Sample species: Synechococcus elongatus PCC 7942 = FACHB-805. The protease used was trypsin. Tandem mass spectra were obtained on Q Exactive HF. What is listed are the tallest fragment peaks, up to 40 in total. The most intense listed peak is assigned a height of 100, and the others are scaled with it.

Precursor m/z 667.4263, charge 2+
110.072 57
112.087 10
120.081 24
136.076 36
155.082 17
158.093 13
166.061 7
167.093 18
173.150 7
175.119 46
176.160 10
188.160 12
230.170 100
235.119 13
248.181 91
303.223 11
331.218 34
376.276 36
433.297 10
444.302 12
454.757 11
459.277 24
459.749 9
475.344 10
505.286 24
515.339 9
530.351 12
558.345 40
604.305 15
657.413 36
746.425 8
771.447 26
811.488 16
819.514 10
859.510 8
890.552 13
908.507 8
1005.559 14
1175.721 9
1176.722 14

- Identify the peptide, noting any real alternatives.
  (+229.16)-TIAGSSLVK(+229.16)
Estimated confidence: confident, 99%

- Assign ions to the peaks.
  cleaved tag at 230.170; y1 at 376.276; b1 at 331.218; y7 at 890.552; b2 at 444.302; a1 at 303.223; y2 at 475.344; y6 at 819.514; b3 at 515.339; b6 at 746.425; b7 at 859.510
Apparently also in the isolation window: (+229.16)-TQVVPGIAPHGGQLIQR [z=3] - y1 at 175.119; b2 at 459.277; b3 at 558.345; b4 at 657.413; y7 at 771.447; b6 at 811.488; y8 at 908.507; y9 at 1005.559